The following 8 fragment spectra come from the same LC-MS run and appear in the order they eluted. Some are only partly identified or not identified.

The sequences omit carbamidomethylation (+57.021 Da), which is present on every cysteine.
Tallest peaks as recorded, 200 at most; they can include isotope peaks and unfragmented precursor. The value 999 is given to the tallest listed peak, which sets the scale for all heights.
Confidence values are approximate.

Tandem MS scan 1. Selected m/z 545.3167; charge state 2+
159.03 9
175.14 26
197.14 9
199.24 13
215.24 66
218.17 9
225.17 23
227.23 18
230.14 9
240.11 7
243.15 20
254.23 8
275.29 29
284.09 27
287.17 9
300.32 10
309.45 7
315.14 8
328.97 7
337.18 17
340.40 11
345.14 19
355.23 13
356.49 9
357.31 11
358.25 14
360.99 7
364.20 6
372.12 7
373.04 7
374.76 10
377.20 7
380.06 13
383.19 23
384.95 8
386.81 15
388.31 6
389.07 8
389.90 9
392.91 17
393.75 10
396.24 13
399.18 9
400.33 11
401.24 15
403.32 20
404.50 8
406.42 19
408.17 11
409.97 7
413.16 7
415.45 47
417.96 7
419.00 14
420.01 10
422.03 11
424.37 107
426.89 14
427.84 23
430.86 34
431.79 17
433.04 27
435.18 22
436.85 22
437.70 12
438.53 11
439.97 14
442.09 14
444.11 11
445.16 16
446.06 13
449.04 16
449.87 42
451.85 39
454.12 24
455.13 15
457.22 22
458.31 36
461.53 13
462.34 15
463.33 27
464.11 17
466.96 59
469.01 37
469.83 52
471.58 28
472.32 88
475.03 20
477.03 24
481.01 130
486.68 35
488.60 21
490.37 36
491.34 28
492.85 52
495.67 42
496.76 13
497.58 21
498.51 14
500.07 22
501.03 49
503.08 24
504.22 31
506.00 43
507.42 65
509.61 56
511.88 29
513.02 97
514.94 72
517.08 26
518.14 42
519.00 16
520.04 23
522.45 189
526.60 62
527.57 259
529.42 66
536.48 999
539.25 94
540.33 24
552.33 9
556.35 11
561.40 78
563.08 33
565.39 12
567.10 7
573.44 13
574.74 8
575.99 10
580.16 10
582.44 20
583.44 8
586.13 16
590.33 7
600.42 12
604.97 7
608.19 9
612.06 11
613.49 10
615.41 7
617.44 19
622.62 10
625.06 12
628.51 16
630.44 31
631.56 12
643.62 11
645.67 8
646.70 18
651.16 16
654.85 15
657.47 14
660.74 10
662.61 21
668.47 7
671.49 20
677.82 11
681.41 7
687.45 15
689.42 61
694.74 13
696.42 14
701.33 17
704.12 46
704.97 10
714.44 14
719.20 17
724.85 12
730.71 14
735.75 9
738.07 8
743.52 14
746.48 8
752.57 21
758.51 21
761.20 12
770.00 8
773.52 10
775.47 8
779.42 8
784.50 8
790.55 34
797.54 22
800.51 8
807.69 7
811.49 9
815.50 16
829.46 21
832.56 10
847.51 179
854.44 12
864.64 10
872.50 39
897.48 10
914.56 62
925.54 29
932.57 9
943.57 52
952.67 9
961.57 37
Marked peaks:
275.29: y3 +GAK
490.37: y5 +SK
561.40: y6 +A
689.42: y7 +K
790.55: y8 +T
847.51: y9 +G
424.37: y9^2
481.01: y10^2 +L
529.42: b5
872.50: b9
671.49: y7-H2O
225.17: b2-H2O
383.19: b4-H2O
797.54: b8-H2O
925.54: b10-H2O
215.24: a2
472.32: y5-H2O or b10^2
536.48: precursor-H2O^2
Call: ELGTKASKGAK (almost certain, 99%)
Calculated monoisotopic mass: 1088.6190 Da
Share of listed intensity explained: 35%
Protein match: High mobility group nucleosome-binding domain-containing protein 3 (HMGN3, A0A6J0URB8)
Taxon: Pogona vitticeps
Observed mass: 1088.619 Da

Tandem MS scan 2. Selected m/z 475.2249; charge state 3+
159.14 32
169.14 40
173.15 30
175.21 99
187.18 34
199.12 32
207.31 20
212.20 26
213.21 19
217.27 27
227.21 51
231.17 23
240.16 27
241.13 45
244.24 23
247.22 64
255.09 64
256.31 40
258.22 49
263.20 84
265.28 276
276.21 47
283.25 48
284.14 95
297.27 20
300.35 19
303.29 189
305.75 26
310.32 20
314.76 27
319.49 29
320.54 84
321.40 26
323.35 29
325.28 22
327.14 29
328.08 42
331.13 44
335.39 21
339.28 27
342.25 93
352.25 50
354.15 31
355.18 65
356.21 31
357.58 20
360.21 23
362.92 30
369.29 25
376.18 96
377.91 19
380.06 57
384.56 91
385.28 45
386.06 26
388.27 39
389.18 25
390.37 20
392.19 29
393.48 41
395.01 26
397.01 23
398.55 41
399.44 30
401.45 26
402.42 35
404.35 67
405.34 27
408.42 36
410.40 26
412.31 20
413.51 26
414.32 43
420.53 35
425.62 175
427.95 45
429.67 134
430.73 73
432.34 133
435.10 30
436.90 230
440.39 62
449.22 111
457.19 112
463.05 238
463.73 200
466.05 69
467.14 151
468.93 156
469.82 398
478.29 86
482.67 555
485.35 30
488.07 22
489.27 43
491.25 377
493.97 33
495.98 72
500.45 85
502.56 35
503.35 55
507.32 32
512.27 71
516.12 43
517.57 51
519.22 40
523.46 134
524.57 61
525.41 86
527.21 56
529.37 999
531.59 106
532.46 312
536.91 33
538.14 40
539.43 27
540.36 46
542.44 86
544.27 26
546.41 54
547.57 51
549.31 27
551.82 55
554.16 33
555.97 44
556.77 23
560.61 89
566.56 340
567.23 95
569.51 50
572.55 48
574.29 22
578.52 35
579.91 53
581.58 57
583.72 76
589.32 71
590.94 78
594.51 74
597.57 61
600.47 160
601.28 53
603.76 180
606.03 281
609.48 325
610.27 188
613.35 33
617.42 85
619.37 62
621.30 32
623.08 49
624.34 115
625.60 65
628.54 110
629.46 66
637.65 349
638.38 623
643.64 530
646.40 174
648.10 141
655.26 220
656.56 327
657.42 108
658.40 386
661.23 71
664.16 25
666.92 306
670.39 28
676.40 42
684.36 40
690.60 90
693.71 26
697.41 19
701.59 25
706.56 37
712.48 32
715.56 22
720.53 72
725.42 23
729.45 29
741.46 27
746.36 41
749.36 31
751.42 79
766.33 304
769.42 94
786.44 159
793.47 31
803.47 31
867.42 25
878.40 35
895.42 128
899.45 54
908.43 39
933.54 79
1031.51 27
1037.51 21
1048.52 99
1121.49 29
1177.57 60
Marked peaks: no ion series assigned
Call: not identified
Observed mass: 1422.653 Da

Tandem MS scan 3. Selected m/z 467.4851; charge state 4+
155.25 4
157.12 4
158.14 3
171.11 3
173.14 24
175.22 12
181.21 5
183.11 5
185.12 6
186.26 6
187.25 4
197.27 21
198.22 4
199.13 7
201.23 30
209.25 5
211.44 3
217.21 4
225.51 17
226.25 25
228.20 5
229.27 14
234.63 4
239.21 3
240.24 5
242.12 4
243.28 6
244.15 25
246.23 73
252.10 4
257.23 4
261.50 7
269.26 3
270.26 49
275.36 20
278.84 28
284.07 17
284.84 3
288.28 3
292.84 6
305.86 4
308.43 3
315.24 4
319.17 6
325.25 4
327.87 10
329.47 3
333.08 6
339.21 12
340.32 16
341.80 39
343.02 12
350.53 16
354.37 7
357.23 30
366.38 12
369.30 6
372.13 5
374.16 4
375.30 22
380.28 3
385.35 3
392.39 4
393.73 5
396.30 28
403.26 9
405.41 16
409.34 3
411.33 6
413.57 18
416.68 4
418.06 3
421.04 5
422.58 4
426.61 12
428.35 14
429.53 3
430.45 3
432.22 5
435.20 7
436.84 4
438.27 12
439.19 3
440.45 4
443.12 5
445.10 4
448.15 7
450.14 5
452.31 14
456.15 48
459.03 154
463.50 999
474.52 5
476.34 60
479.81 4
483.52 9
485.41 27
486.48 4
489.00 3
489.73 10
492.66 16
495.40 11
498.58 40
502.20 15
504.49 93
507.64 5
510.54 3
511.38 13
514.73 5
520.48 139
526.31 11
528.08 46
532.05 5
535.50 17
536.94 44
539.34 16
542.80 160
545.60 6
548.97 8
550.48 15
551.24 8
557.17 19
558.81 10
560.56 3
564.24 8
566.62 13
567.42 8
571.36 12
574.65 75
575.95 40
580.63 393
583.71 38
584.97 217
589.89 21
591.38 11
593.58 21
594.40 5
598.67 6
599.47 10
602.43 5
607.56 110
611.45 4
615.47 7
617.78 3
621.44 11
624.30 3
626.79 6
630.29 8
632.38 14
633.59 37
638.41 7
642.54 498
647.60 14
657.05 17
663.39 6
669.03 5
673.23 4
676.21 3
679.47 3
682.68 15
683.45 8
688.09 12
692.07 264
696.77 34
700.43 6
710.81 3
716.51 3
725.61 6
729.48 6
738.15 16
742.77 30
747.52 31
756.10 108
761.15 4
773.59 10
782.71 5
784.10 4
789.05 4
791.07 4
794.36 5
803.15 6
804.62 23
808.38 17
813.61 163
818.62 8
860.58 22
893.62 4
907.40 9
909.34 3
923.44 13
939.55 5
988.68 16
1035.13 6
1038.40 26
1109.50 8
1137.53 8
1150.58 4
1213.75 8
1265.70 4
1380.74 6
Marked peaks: no ion series assigned
Call: no peptide assigned
Observed mass: 1865.911 Da

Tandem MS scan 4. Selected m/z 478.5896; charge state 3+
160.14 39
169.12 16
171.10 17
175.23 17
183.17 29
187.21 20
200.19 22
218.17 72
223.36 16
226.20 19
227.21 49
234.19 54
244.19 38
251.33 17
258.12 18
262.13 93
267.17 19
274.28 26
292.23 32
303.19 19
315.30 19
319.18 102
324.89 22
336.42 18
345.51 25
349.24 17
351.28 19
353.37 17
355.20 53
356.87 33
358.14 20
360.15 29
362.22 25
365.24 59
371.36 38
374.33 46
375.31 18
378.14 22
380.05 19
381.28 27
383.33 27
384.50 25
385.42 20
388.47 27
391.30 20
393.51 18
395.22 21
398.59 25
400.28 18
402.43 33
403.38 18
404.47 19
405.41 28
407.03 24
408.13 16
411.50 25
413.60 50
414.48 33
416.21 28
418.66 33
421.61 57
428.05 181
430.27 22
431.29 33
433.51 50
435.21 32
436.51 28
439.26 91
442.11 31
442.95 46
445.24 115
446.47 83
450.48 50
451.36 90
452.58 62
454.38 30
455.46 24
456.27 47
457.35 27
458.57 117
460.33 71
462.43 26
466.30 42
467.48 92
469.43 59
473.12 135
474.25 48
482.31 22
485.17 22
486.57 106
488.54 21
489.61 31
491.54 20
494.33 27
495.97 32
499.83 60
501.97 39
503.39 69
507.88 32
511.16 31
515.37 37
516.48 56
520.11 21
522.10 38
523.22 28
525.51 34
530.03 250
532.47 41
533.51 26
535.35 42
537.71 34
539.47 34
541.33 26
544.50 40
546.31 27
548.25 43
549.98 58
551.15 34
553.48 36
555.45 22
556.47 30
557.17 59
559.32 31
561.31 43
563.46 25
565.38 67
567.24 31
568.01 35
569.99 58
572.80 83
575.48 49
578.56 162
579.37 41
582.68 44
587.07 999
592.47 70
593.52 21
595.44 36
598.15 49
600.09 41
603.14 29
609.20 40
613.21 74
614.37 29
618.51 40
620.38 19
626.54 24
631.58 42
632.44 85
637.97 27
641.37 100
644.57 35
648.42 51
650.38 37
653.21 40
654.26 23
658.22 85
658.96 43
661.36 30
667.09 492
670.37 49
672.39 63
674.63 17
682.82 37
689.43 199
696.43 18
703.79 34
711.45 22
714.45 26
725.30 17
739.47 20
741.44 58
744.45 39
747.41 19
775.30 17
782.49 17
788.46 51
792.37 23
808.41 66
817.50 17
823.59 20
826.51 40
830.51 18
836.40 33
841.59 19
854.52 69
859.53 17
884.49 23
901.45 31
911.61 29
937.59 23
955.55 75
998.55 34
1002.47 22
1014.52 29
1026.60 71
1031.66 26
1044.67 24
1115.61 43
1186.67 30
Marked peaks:
218.17: y2 +AK
319.18: y3 +T
503.39: y5 +AL
744.45: y7 +IQ
486.57: y9^2 +AR
530.03: y10^2 +S
587.07: y11^2 +N
667.09: y12^2 +C
262.13: b2 +TC
1002.47: b9
1115.61: b10 +L
439.26: y12-H2O^3 or y12-NH3^3
445.24: b4-H2O or y12^3
658.22: y12-H2O^2 or y12-NH3^2
Call: TCNSARIQALTAK (almost certain, 99%)
Calculated monoisotopic mass: 1432.7456 Da
Share of listed intensity explained: 27%
Protein match: Lipoma-preferred partner isoform X1 (LPP, A0ABM5G4A4)
Taxon: Pogona vitticeps
Observed mass: 1432.747 Da

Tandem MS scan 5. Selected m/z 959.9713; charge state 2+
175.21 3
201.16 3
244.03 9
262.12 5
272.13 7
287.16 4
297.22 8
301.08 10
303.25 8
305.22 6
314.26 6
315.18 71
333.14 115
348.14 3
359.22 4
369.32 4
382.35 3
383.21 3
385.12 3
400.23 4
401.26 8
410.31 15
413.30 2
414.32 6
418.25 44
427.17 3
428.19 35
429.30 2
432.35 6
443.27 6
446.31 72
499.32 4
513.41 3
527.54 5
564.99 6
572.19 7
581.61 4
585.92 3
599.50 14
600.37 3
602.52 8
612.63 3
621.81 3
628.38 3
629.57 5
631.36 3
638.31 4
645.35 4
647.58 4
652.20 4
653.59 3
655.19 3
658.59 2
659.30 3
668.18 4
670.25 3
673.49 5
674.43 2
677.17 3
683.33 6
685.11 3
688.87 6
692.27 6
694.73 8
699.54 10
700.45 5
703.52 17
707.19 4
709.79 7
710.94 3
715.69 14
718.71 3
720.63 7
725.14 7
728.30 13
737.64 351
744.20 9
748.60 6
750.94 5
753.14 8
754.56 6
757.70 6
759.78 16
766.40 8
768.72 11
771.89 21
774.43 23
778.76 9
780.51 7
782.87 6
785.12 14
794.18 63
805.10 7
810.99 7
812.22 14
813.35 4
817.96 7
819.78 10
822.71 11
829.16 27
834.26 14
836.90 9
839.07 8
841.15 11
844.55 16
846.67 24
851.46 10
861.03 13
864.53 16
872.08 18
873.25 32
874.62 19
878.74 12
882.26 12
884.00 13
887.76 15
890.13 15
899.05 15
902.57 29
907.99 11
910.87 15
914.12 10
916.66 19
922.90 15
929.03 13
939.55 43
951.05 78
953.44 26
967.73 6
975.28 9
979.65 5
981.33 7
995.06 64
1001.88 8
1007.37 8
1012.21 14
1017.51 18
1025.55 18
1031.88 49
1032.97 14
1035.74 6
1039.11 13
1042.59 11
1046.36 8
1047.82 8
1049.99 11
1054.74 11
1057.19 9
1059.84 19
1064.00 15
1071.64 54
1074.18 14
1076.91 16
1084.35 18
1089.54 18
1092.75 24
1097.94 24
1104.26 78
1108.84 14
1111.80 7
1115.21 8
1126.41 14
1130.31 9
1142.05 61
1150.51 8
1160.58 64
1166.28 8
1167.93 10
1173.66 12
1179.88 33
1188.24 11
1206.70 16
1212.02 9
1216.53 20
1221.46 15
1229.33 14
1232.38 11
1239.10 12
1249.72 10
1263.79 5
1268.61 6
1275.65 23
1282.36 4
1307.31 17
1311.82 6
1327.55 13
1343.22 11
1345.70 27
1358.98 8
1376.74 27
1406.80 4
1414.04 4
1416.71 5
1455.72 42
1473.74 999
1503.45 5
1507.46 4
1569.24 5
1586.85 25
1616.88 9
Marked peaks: no ion series assigned
Call: unidentified
Observed mass: 1917.928 Da

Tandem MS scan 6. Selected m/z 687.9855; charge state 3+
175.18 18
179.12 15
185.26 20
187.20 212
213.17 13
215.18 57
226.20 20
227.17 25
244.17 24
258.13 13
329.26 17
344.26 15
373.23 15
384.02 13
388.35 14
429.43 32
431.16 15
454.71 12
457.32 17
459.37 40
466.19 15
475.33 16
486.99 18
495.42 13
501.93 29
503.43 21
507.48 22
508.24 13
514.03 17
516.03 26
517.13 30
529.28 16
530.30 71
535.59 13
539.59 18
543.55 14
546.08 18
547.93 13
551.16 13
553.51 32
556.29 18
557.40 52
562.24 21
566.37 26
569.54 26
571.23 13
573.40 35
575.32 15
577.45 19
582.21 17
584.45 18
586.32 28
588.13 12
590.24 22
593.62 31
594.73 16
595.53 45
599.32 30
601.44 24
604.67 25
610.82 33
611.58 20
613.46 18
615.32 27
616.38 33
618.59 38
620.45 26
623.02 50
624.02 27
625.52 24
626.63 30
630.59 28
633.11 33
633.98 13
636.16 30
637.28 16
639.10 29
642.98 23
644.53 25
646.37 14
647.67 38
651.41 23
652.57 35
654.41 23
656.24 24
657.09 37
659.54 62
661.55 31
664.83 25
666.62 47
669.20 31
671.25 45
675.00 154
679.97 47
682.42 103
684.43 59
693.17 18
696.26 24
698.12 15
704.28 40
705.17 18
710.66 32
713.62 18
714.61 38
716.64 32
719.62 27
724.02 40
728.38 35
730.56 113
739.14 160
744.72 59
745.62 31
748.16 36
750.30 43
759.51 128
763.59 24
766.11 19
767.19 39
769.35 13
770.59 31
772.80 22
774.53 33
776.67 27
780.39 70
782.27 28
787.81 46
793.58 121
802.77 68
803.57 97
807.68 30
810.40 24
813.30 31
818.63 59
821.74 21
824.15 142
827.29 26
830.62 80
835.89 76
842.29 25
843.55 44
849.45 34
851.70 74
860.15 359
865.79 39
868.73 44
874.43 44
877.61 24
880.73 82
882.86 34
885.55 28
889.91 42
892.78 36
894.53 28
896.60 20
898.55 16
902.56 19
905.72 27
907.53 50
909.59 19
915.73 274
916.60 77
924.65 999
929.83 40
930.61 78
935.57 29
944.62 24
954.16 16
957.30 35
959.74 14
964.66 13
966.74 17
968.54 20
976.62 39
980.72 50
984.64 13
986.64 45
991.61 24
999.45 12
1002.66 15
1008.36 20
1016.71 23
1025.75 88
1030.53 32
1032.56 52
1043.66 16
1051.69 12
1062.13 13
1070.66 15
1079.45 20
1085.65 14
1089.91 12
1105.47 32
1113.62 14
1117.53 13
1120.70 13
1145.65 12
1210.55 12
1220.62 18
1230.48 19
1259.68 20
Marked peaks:
615.32: y4
728.38: y5 +L
675.00: y10^2
739.14: y11^2 +Q
860.15: y13^2 +NQ
924.65: y14^2 +E
215.18: b2 +TI
586.32: b5 +ENQ
874.43: b7 +QC
793.58: b13-H2O^2
187.20: a2
915.73: y14-H2O^2 or y14-NH3^2
682.42: precursor-H2O^3
Call: TIENQQCESDELRHFR (almost certain, 98%)
Calculated monoisotopic mass: 2060.9334 Da
Share of listed intensity explained: 31%
Protein match: Complement component C7 (C7, A0ABM5FU20)
Taxon: Pogona vitticeps
Observed mass: 2060.935 Da

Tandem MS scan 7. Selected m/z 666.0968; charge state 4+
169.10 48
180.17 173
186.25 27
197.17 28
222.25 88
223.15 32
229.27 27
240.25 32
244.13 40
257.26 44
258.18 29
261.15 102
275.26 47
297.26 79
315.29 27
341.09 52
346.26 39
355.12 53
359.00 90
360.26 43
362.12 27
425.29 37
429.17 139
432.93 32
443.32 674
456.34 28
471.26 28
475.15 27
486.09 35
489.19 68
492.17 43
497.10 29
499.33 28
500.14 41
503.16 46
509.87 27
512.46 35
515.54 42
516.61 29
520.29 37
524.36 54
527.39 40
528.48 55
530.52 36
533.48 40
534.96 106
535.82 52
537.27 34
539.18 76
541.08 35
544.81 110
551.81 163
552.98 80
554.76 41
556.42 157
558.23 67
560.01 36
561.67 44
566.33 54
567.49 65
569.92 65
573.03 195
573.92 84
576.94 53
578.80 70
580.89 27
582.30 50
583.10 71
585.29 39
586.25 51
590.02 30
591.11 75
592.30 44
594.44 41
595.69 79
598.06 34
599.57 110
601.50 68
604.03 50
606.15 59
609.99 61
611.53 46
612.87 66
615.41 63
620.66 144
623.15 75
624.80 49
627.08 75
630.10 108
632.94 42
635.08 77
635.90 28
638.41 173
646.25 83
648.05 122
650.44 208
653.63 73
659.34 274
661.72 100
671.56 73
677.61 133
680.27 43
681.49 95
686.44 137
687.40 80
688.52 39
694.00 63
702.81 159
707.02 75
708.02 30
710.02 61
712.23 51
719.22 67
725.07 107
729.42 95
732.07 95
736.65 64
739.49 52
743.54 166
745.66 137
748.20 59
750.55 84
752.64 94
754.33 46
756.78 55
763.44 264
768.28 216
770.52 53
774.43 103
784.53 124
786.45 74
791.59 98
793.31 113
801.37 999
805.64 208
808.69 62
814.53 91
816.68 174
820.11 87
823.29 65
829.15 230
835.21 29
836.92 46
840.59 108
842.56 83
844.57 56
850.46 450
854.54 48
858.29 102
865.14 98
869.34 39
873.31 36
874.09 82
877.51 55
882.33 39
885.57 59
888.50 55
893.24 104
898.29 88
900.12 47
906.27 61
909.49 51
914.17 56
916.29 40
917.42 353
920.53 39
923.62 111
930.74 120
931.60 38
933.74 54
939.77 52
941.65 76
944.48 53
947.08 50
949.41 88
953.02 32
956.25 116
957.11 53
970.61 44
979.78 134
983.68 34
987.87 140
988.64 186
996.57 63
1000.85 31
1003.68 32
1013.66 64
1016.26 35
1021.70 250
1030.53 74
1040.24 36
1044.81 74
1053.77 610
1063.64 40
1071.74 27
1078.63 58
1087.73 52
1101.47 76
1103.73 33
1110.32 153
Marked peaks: no ion series assigned
Call: unknown
Observed mass: 2660.358 Da

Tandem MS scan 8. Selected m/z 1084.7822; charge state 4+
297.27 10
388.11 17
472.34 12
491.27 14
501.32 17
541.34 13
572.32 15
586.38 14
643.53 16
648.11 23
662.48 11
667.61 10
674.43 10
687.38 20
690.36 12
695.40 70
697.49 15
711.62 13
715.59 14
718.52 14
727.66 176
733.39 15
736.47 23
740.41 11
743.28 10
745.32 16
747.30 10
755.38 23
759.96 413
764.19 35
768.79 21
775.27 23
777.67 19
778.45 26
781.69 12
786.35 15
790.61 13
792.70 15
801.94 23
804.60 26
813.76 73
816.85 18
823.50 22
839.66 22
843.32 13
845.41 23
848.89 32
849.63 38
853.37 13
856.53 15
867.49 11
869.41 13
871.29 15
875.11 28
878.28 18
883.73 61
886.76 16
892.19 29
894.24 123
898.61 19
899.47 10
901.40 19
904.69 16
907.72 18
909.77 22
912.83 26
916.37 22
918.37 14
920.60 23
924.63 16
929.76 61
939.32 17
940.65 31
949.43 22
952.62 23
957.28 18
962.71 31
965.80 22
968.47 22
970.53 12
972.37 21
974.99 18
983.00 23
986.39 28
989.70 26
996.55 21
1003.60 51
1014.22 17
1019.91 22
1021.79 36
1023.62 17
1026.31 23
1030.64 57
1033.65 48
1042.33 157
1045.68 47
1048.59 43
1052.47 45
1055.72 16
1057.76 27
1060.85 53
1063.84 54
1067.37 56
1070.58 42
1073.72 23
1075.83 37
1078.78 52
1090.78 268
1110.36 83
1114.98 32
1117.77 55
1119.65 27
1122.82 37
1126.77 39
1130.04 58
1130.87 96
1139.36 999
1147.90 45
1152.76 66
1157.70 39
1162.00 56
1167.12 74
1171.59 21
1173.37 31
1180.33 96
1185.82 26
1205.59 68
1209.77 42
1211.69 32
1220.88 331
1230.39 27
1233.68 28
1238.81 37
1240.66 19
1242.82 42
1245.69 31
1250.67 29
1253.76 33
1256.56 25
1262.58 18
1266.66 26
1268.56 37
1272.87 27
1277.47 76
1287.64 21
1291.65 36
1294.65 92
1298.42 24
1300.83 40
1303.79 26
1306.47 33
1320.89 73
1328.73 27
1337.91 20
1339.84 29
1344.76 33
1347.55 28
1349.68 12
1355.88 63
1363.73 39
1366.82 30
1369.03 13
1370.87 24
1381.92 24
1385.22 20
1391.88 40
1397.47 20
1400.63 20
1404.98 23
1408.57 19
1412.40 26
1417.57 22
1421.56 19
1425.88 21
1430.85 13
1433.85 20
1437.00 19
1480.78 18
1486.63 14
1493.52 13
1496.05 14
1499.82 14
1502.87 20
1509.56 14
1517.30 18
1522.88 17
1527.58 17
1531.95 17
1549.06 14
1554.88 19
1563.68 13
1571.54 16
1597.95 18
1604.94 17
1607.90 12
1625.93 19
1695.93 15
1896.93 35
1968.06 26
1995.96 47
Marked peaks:
1433.85: y13
894.24: y17^2
1042.33: y20^2 +PQA
1090.78: y21^2 +P
727.66: y21^3
1139.36: y22^2 +P
759.96: y22^3
1220.88: y23^2 +Y
736.47: b6
823.50: b7 +S
1180.33: b10 +PIM[+15.9949]
1294.65: b11 +N
1896.93: b17
1130.87: y22-NH3^2
Call: TDTVYRSPIM[+15.9949]NPYAASLYPPPQAPAANYPAAAARAPVMCR (highly likely, 90%)
Calculated monoisotopic mass: 4335.1027 Da
Share of listed intensity explained: 36%
Protein match: Fibulin-5 (FBLN5, A0A6J0UIF8)
Taxon: Pogona vitticeps
Observed mass: 4335.100 Da

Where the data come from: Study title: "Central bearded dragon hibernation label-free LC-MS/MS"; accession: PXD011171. Species sampled: Pogona vitticeps. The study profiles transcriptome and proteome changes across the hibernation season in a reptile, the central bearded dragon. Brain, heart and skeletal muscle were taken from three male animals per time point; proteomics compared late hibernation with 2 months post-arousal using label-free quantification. Proteins were digested with trypsin. The mass spectrometer was Orbitrap Fusion Lumos. Low-resolution MS/MS; allow 0.5 m/z on fragment masses.